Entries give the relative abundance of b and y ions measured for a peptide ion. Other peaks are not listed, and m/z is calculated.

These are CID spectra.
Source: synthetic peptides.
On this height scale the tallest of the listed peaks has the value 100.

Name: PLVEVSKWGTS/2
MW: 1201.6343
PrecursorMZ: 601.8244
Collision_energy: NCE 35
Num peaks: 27
207.10 3 y2
211.14 40 b2
264.12 1 y3
310.21 28 b3
333.17 1 y6^2
377.23 1 b7^2
382.70 1 y7^2
439.26 47 b4
447.22 1 y8^2
450.20 15 y4
470.27 4 b8^2
496.76 3 y9^2
498.78 4 b9^2
538.32 54 b5
549.30 20 b10^2
553.30 1 y10^2
578.29 26 y5
625.36 25 b6
665.33 90 y6
753.45 21 b7
764.39 61 y7
893.44 84 y8
939.53 12 b8
992.50 100 y9
996.55 8 b9
1097.60 2 b10
1105.59 6 y10

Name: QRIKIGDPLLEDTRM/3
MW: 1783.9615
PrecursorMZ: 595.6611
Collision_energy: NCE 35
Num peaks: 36
204.11 1 y3^2
285.17 4 b2
306.16 2 y2
320.22 3 b5^2
326.14 2 y5^2
348.73 1 b6^2
382.68 2 y6^2
398.25 8 b3
406.24 46 b7^2
407.21 100 y3
439.23 3 y7^2
487.75 41 y8^2
511.31 21 b9^2
522.23 23 y4
526.35 12 b4
573.78 13 y10^2
630.32 2 y11^2
632.37 6 b11^2
639.43 6 b5
651.28 36 y5
689.89 59 b12^2
694.37 3 y12^2
696.45 6 b6
740.41 4 b13^2
764.36 51 y6
811.48 53 b7
818.46 5 b14^2
828.96 1 y14^2
877.44 7 y7
908.53 1 b8
974.50 53 y8
1021.62 2 b9
1089.52 1 y9
1134.70 1 b10
1146.55 1 y10
1259.63 1 y11

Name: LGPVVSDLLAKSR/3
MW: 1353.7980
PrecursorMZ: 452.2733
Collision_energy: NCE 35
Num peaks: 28
171.11 9 b2
175.12 1 y1
195.63 1 y3^2
231.15 1 y4^2
262.15 1 y2
268.17 2 b3
287.69 1 y5^2
344.23 27 y6^2
367.23 8 b4
390.25 1 y3
401.74 5 y7^2
445.26 20 y8^2
461.28 3 y4
466.30 7 b5
494.79 80 y9^2
544.33 36 y10^2
553.33 1 b6
574.37 1 y5
592.85 100 y11^2
621.36 83 y12^2
668.36 3 b7
687.45 1 y6
781.45 1 b8
802.48 1 y7
889.51 1 y8
894.53 1 b9
965.57 1 b10
988.58 1 y9

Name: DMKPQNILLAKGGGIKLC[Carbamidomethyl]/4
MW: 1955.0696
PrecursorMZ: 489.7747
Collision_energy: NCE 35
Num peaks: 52
179.05 1 y1
188.09 1 b3^2
247.07 3 b2
267.16 1 y4^2
278.16 1 y8^3
292.13 1 y2
295.67 1 y5^2
300.64 1 b5^2
324.18 1 y6^2
352.69 1 y7^2
357.67 10 b6^2
375.17 2 b3
414.21 21 b7^2
414.92 13 y12^3
416.74 1 y8^2
420.23 1 y3
437.25 1 b12^3
452.26 14 y9^2
456.26 1 b13^3
470.75 8 b8^2
472.22 5 b4
475.26 1 b14^3
508.80 37 y10^2
512.96 1 b15^3
527.29 1 b9^2
527.98 4 y15^3
533.31 1 y4
555.66 1 b16^3
562.81 1 b10^2
565.34 100 y11^2
570.67 17 y16^3
590.33 1 y5
593.35 1 b17^3
600.28 2 b5
614.35 1 y17^3
621.88 7 y12^2
626.86 1 b11^2
647.35 1 y6
655.37 1 b12^2
678.91 4 y13^2
704.38 1 y7
712.39 1 b14^2
714.32 20 b6
791.46 1 y15^2
827.41 6 b7
832.47 1 y8
855.51 1 y16^2
889.52 1 b17^2
903.51 1 y9
940.49 1 b8
1053.58 1 b9
1124.61 1 b10

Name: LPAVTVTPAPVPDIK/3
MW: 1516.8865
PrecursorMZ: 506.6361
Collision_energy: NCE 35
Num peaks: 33
147.11 1 y1
188.12 1 y3^2
211.14 1 b2
236.64 1 y4^2
260.20 13 y2
282.18 2 b3
286.18 2 y5^2
334.70 62 y6^2
370.22 1 y7^2
375.22 1 y3
381.25 8 b4
418.75 100 y8^2
469.27 14 y9^2
472.28 12 y4
482.30 3 b5
518.81 1 y10^2
569.33 2 y11^2
571.34 10 y5
581.37 10 b6
618.86 1 y12^2
654.38 1 y13^2
668.40 88 y6
682.41 34 b7
702.91 7 y14^2
739.43 3 y7
779.47 1 b8
836.49 9 y8
850.50 27 b9
937.54 1 y9
947.56 1 b10
1036.60 1 y10
1046.62 1 b11
1258.70 1 b13

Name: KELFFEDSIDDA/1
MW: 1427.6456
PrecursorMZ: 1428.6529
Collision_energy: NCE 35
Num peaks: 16
433.19 1 y4
518.30 3 b4
520.22 1 y5
635.25 1 y6
665.37 10 b5
764.29 1 y7
794.41 18 b6
909.44 52 b7
911.36 5 y8
996.47 14 b8
1058.43 3 y9
1109.55 59 b9
1171.52 3 y10
1224.58 79 b10
1300.56 2 y11
1339.61 100 b11

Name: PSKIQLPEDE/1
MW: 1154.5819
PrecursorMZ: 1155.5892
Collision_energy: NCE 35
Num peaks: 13
392.13 1 y3
426.27 4 b4
489.18 14 y4
554.33 8 b5
602.27 7 y5
667.41 100 b6
730.33 4 y6
764.47 2 b7
843.41 3 y7
893.51 17 b8
971.50 7 y8
1008.54 59 b9
1058.54 2 y9

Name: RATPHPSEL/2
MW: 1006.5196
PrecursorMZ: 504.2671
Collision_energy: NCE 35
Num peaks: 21
228.15 1 b2
261.14 3 y2
282.16 6 b5^2
291.65 1 y5^2
329.19 4 b3
330.68 2 b6^2
340.17 1 y6^2
348.18 2 y3
374.20 16 b7^2
426.22 1 y8^2
426.25 1 b4
438.72 45 b8^2
445.23 63 y4
563.30 100 b5
582.29 1 y5
660.36 1 b6
679.34 4 y6
747.39 1 b7
780.39 1 y7
851.43 1 y8
876.43 1 b8

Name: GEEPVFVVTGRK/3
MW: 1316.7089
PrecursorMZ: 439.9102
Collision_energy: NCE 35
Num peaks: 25
147.11 1 y1
152.11 1 y2^2
180.62 1 y3^2
187.07 13 b2
231.15 1 y4^2
280.68 1 y5^2
303.21 1 y2
316.11 3 b3
330.21 1 y6^2
360.24 1 y3
403.75 1 y7^2
453.28 1 y8^2
461.28 1 y4
501.81 42 y9^2
512.24 1 b5
560.35 1 y5
566.33 100 y10^2
630.85 1 y11^2
659.30 1 b6
659.42 1 y6
758.37 1 b7
806.49 1 y7
857.44 1 b8
905.56 1 y8
1002.61 1 y9

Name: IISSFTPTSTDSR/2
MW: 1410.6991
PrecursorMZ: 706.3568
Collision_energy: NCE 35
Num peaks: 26
227.18 6 b2
262.15 4 y2
314.21 2 b3
377.18 2 y3
382.18 1 y7^2
401.24 2 b4
432.71 1 y8^2
478.23 3 y4
506.24 1 y9^2
548.31 16 b5
565.26 4 y5
593.27 25 y11^2
649.36 28 b6
666.31 3 y6
746.41 1 b7
763.36 100 y7
847.46 2 b8
864.41 73 y8
934.49 1 b9
1011.47 17 y9
1035.54 1 b10
1098.51 10 y10
1150.56 6 b11
1185.54 49 y11
1237.59 1 b12
1298.62 1 y12

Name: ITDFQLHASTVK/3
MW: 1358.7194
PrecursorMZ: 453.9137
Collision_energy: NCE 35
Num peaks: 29
147.11 1 y1
174.12 1 y3^2
215.14 17 b2
246.18 1 y2
253.15 1 y5^2
321.68 1 y6^2
330.17 1 b3
347.23 1 y3
378.22 1 y7^2
428.22 1 b7^2
434.26 2 y4
442.25 2 y8^2
463.74 1 b8^2
477.23 1 b4
505.30 2 y5
507.26 1 b9^2
557.78 1 b10^2
573.30 100 y10^2
605.29 1 b5
607.31 1 b11^2
623.82 79 y11^2
642.36 3 y6
718.38 1 b6
755.44 2 y7
883.50 1 y8
1013.51 1 b9
1030.57 1 y9
1114.55 1 b10
1145.59 1 y10

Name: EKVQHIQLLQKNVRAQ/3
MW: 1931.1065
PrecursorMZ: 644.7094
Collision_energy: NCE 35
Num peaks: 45
218.11 1 y2
237.15 1 y4^2
243.14 1 b4^2
258.14 3 b2
294.17 1 y5^2
357.21 9 b3
358.21 8 y6^2
368.21 1 b6^2
374.21 7 y3
422.24 6 y7^2
432.24 4 b7^2
473.28 11 y4
478.79 14 y8^2
485.27 1 b4
488.78 3 b8^2
535.33 17 y9^2
545.32 6 b9^2
587.33 57 y5
599.36 24 y10^2
609.35 32 b10^2
622.33 6 b5
655.90 21 y11^2
673.40 10 b11^2
715.42 38 y6
724.43 49 y12^2
730.42 4 b12^2
735.41 4 b6
779.96 31 b13^2
788.46 64 y13^2
837.99 100 y14^2
843.48 30 y7
858.01 3 b14^2
863.47 3 b7
893.53 7 b15^2
902.04 1 y15^2
956.56 7 y8
976.56 3 b8
1069.65 4 y9
1089.64 3 b9
1197.71 2 y10
1217.70 2 b10
1310.79 1 y11
1345.80 1 b11
1447.85 1 y12
1558.91 1 b13

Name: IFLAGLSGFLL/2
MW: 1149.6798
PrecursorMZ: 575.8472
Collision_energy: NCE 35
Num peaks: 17
245.19 100 y2
261.16 42 b2
374.24 15 b3
392.25 83 y3
445.28 52 b4
502.30 42 b5
536.31 13 y5
615.39 8 b6
649.39 2 y6
702.42 60 b7
706.41 2 y7
759.44 25 b8
777.45 7 y8
890.53 64 y9
906.51 54 b9
1019.59 45 b10
1037.60 6 y10